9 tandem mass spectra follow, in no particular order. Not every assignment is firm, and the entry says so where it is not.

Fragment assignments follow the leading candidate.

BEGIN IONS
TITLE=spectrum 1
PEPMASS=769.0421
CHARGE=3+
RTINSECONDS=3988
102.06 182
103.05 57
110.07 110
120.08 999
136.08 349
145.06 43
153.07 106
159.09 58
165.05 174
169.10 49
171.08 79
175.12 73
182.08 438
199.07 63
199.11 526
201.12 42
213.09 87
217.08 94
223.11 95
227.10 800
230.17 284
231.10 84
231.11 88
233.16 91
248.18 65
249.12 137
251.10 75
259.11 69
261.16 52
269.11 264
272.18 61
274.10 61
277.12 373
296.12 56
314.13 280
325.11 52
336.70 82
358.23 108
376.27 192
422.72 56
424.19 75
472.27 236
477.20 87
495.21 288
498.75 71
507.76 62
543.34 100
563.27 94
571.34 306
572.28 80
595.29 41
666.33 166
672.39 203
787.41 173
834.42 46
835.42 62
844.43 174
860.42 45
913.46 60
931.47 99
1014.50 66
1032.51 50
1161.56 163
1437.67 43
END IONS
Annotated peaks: 182.08 is y1 +Y | 269.11 is y2 +S | 495.21 is y4 +PE | 358.23 is b1 +[TMT6plex]-Q | 472.27 is b2 +N | 571.34 is b3 +V | 672.39 is b4 +T | 787.41 is b5 +D | 844.43 is b6 +G | 931.47 is b7 +S | 1032.51 is b8 +T | 1161.56 is b9 +E | 1437.67 is b11 +FE | 251.10 is y2-H2O | 477.20 is y4-H2O | 913.46 is b7-H2O | 1014.50 is b8-H2O | 543.34 is a3 | 145.06 is internal GS | 199.07 is internal TD-H2O | 199.11 is internal PE-CO | 201.12 is internal VT | 213.09 is internal TE-H2O | 217.08 is internal TD | 227.10 is internal PE | 231.10 is internal TE | 233.16 is internal FI-CO | 249.12 is internal EF-CO | 259.11 is internal EF-H2O | 261.16 is internal FI | 274.10 is internal TDG | 277.12 is internal EF | 296.12 is internal PES-H2O | 314.13 is internal PES | 424.19 is internal FEF | 102.06 is immonium E | 120.08 is immonium F | 136.08 is immonium Y | 230.17 is whole tag
Top hit: [TMT6plex]-QNVTDGSTEFEFIIPESY
Confidence: 0.90
Runners-up: none in contention

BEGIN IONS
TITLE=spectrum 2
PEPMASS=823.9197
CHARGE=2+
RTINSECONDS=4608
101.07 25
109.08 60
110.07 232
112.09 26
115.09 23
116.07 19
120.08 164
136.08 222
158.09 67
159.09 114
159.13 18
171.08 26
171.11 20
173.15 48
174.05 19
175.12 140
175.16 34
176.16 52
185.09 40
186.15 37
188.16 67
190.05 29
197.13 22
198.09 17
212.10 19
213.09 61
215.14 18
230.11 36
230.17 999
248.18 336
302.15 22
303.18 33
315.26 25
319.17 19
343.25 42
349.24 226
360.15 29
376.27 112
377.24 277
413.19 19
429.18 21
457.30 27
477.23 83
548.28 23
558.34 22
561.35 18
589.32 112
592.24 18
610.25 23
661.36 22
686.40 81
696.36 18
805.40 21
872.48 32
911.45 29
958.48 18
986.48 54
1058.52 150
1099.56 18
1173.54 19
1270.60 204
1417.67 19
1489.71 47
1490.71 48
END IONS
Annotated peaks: 175.12 is y1 +R | 319.17 is y3 +SG | 548.28 is y5 +TQ | 661.36 is y6 +I | 911.45 is y8 +SY | 1058.52 is y9 +F | 1173.54 is y10 +D | 1270.60 is y11 +P | 377.24 is b1 +[TMT6plex]-F | 589.32 is b3 +PD | 986.48 is b6 +FSY | 1099.56 is b7 +I | 158.09 is y1-NH3 | 302.15 is y3-NH3 | 805.40 is b5-H2O | 349.24 is a1 | 958.48 is a6 | 360.15 is internal PDF | 610.25 is internal PDFSY | 101.07 is immonium Q | 112.09 is immonium R-NH3 | 120.08 is immonium F | 136.08 is immonium Y | 230.17 is whole tag
Top hit: [TMT6plex]-FPDFSYITQSGR
Confidence: 0.99
Runners-up: none in contention

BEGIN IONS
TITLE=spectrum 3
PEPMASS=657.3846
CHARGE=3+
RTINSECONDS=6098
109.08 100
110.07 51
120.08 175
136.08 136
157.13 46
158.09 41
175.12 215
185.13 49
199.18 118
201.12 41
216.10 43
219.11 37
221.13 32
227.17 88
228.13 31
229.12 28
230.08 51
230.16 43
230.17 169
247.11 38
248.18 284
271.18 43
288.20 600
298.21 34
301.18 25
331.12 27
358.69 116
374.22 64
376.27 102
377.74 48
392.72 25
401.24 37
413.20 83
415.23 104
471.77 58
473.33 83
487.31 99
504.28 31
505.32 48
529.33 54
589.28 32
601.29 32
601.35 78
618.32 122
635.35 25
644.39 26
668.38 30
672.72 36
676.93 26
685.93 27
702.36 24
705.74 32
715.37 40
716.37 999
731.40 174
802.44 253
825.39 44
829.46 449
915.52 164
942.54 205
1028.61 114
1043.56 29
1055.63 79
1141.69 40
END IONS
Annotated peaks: 175.12 is y1 +R | 288.20 is y2 +L | 504.28 is y4 +TD | 618.32 is y5 +N | 731.40 is y6 +L | 802.44 is y7 +A | 915.52 is y8 +I | 1028.61 is y9 +L | 1141.69 is y10 +I | 374.22 is b2 +[TMT6plex]-GS | 487.31 is b3 +I | 601.35 is b4 +N | 716.37 is b5 +D | 829.46 is b6 +I | 942.54 is b7 +I | 1055.63 is b8 +L | 158.09 is y1-NH3 | 271.18 is y2-NH3 | 601.29 is y5-NH3 | 392.72 is y7-H2O++ | 157.13 is internal IA-CO | 185.13 is internal IA | 199.18 is internal II-CO | 201.12 is internal SI | 216.10 is internal NT | 227.17 is internal II | 228.13 is internal IN | 229.12 is internal DI | 230.08 is internal ND | 298.21 is internal LIA | 331.12 is internal NTD | 230.17 is whole tag
Top hit: [TMT6plex]-GSINDIILIALNTDLR
Confidence: 0.99
Runners-up: none in contention

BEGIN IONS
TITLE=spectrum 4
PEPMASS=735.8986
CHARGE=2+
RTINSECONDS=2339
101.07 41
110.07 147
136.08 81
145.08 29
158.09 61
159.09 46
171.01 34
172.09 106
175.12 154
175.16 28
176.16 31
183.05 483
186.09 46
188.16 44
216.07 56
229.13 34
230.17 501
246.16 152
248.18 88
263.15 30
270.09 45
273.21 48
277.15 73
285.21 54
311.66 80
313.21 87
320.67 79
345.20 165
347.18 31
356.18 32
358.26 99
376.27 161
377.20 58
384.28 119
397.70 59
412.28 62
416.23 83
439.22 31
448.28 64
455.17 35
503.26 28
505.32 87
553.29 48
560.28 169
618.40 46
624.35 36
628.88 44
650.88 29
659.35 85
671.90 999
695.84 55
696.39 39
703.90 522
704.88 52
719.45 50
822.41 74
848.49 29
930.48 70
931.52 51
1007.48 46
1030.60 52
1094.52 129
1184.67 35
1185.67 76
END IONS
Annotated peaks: 376.27 is y1 +K[TMT6plex] | 505.32 is y2 +E | 618.40 is y3 +I | 719.45 is y4 +T | 848.49 is y5 +E | 377.20 is b1 +[TMT6plex]-M[Oxidation] | 358.26 is y1-H2O | 416.23 is y5-NH3++ | 931.52 is y6-CH4SO | 1030.60 is y7-CH4SO | 412.28 is b2-CH4SO | 448.28 is a2 | 703.90 is parent-CH4SO++ | 230.17 is whole tag
Top hit: [TMT6plex]-M[Oxidation]VM[Oxidation]ETIEK[TMT6plex]
Confidence: 0.90
Runners-up: none in contention

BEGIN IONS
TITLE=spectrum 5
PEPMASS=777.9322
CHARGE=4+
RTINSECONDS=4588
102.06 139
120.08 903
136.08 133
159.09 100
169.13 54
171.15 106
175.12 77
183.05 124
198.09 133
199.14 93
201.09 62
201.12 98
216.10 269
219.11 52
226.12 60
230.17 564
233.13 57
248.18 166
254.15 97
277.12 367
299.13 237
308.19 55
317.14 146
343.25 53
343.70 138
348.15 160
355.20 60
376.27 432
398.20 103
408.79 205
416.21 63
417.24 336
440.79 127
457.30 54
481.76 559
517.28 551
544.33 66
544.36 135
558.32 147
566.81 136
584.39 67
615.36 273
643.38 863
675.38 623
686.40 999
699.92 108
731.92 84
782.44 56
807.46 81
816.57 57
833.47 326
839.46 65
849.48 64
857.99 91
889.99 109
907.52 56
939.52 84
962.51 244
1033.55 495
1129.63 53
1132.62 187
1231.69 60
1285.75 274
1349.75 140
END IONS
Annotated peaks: 376.27 is y1 +K[TMT6plex] | 440.79 is y3++ +K[TMT6plex]M[Oxidation] | 1349.75 is y7 | 675.38 is y7++ | 731.92 is y8++ +I | 782.44 is y9++ +T | 839.46 is y10++ +N | 889.99 is y11++ +T | 939.52 is y12++ +V | 343.25 is b1 +[TMT6plex]-I | 457.30 is b2 +N | 544.33 is b3 +S | 615.36 is b4 +A | 686.40 is b5 +A | 833.47 is b6 +F | 962.51 is b7 +E | 1033.55 is b8 +A | 1132.62 is b9 +V | 1231.69 is b10 +V | 816.57 is y3-CH4SO | 408.79 is y3-CH4SO++ | 1285.75 is y7-CH4SO | 643.38 is y7-CH4SO++ | 699.92 is y8-CH4SO++ | 807.46 is y10-CH4SO++ | 857.99 is y11-CH4SO++ | 907.52 is y12-CH4SO++ | 1129.63 is y16-H2O++ | 171.15 is internal VV-CO | 198.09 is internal TN-H2O | 199.14 is internal VV | 201.09 is internal EA | 201.12 is internal VT | 216.10 is internal TN | 219.11 is internal AF | 226.12 is internal PQ | 277.12 is internal FE | 299.13 is internal TNT-H2O | 317.14 is internal TNT | 348.15 is internal AFE | 416.21 is internal VTNT | 102.06 is immonium E | 120.08 is immonium F | 230.17 is whole tag
Top hit: [TMT6plex]-INSAAFEAVVVTNTIPQEDK[TMT6plex]M[Oxidation]K[TMT6plex]
Confidence: 0.99
Runners-up: none in contention

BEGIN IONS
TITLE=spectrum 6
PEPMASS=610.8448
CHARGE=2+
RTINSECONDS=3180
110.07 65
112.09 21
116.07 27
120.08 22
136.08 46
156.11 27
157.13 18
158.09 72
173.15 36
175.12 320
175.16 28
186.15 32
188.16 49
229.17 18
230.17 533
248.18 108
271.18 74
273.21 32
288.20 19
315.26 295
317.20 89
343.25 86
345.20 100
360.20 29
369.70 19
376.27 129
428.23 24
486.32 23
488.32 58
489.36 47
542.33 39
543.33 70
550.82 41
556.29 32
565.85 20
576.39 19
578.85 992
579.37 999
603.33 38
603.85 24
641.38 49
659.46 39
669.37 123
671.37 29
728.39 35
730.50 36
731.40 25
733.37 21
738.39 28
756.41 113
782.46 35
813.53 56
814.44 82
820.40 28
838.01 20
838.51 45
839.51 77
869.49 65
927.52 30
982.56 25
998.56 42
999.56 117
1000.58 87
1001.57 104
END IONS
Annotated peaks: 175.12 is y1 +R | 288.20 is y2 +L | 488.32 is y4 +SI | 731.40 is y6 +NE | 343.25 is b1 +[TMT6plex]-I | 733.37 is b4 +M[Oxidation]NE | 820.40 is b5 +S | 158.09 is y1-NH3 | 271.18 is y2-NH3 | 814.44 is y7-CH4SO | 669.37 is b4-CH4SO | 756.41 is b5-CH4SO | 869.49 is b6-CH4SO | 315.26 is a1 | 578.85 is parent-CH4SO++ | 112.09 is immonium R-NH3 | 230.17 is whole tag
Top hit: [TMT6plex]-IM[Oxidation]NESILR
Confidence: 0.99
Runners-up: none in contention

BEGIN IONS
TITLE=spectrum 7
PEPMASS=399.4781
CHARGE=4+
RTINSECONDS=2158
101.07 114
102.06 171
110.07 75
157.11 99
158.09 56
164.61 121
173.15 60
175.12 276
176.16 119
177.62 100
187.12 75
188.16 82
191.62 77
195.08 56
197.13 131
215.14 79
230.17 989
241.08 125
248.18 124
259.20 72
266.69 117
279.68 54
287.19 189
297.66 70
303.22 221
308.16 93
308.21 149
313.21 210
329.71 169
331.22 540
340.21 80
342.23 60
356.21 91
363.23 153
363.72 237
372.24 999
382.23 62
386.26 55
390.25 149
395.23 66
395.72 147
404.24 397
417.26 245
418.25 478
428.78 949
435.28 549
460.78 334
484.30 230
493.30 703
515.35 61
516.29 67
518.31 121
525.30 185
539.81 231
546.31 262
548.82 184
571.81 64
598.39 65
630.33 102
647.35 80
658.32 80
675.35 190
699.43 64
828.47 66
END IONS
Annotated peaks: 175.12 is y1 +R | 266.69 is y2++ +K[TMT6plex] | 340.21 is y3++ +M[Oxidation] | 404.24 is y4++ +Q | 460.78 is y5++ +I | 525.30 is y6++ +E | 331.22 is b1 +[TMT6plex]-T | 418.25 is b2 +S | 546.31 is b3 +Q | 675.35 is b4 +E | 157.11 is y1-H2O | 158.09 is y1-NH3 | 515.35 is y2-NH3 | 308.21 is y3-CH4SO++ | 372.24 is y4-CH4SO++ | 395.72 is y4-NH3++ | 428.78 is y5-CH4SO++ | 493.30 is y6-CH4SO++ | 516.29 is y6-H2O++ | 658.32 is b4-NH3 | 303.22 is a1 | 390.25 is a2 | 518.31 is a3 | 647.35 is a4 | 101.07 is immonium Q | 102.06 is immonium E | 230.17 is whole tag
Top hit: [TMT6plex]-TSQEIQM[Oxidation]K[TMT6plex]R
Confidence: 0.50
Runners-up: [TMT6plex]-TSQELQM[Oxidation]K[TMT6plex]R, probability 0.50

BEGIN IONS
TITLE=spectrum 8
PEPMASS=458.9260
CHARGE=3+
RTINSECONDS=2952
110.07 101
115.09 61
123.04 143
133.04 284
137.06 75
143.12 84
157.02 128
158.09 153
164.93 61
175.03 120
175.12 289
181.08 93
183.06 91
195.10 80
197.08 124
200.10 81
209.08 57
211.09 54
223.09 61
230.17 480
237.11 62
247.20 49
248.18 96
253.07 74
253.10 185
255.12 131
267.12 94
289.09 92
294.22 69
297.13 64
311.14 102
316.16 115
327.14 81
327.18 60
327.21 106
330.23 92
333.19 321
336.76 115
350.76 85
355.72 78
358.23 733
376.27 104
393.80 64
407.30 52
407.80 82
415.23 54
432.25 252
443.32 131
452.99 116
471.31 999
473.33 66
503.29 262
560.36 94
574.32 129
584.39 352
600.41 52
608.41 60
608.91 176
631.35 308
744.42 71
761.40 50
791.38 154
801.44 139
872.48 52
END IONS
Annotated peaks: 175.12 is y1 +R | 333.19 is y3 +GT | 432.25 is y4 +V | 503.29 is y5 +A | 574.32 is y6 +A | 631.35 is y7 +G | 791.38 is y8 +C[Carbamidomethyl] | 358.23 is b1 +[TMT6plex]-Q | 471.31 is b2 +L | 584.39 is b3 +L | 744.42 is b4 +C[Carbamidomethyl] | 801.44 is b5 +G | 872.48 is b6 +A | 158.09 is y1-NH3 | 316.16 is y3-NH3 | 415.23 is y4-NH3 | 330.23 is a1 | 443.32 is a2 | 200.10 is internal GAA | 289.09 is internal C[Carbamidomethyl]GA | 133.04 is immonium C(cam) | 230.17 is whole tag
Top hit: [TMT6plex]-QLLC[Carbamidomethyl]GAAVGTR
Confidence: 0.99
Runners-up: none in contention

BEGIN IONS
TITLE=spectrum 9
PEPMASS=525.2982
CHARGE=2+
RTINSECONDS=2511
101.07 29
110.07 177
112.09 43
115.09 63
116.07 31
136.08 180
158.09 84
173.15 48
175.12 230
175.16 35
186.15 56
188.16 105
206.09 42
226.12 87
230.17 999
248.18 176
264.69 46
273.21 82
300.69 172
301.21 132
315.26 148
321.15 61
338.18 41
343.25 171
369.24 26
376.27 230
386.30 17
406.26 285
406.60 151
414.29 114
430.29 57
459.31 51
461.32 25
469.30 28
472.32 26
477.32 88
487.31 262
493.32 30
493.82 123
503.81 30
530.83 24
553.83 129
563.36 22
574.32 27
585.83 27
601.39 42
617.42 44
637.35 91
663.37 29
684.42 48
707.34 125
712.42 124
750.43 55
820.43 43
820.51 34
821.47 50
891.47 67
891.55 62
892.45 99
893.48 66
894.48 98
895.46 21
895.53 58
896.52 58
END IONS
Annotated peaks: 175.12 is y1 +R | 338.18 is y2 +Y | 707.34 is y6 | 343.25 is b1 +[TMT6plex]-I | 430.29 is b2 +S | 487.31 is b3 +G | 712.42 is b5 +PQ | 158.09 is y1-NH3 | 321.15 is y2-NH3 | 469.30 is b3-H2O | 315.26 is a1 | 459.31 is a3 | 684.42 is a5 | 101.07 is immonium Q | 112.09 is immonium R-NH3 | 136.08 is immonium Y | 230.17 is whole tag
Top hit: [TMT6plex]-ISGPQYR
Confidence: 0.99
Runners-up: none in contention

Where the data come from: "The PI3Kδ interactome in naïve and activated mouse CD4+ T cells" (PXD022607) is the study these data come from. The specimen is from Mus musculus. Sample conditions: material: CD4+ T cell blasts; extract: streptavidin affinity purification; mixed: p110δ-AviTag vs control pull-down, unstimulated vs TCR-stimulated. Peptides were produced with trypsin as the protease. Peptides were fragmented with HCD and the spectra were recorded on Q Exactive Plus.